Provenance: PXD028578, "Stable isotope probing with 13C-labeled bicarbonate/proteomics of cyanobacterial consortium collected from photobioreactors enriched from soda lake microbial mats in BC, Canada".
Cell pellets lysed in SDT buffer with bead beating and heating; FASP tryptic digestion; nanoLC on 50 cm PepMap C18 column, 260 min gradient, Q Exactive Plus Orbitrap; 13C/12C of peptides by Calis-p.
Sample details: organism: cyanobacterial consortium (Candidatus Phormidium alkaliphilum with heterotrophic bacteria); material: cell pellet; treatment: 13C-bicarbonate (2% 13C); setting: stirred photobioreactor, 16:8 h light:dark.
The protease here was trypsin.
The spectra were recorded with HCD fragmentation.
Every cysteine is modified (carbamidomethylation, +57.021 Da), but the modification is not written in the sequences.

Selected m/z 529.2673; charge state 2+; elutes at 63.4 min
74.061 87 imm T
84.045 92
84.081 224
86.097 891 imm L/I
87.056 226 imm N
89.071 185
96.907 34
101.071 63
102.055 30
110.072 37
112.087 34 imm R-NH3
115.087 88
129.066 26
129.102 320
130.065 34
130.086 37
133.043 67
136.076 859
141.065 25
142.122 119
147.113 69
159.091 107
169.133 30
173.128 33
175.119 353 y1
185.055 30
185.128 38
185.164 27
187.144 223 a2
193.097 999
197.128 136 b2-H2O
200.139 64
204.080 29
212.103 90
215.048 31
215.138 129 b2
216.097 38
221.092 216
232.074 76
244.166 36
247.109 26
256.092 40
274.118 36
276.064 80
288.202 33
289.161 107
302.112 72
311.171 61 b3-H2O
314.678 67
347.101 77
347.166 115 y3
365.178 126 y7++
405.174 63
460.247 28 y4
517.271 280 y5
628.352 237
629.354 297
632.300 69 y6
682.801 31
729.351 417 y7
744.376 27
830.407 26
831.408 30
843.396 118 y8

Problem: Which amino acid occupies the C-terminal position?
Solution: Arginine (R)

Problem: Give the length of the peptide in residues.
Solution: 10 residues in total.

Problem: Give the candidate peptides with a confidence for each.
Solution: LTNPDGIGDR
How sure: very strong

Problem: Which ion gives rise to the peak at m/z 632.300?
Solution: The peak at m/z 632.300 is assigned to y6, which represents the last 6 residues (DGIGDR), charge 1+.

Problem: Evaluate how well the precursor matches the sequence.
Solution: Error in ppm: +0.1 (calculated m/z 529.2673).

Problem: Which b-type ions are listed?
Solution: b2.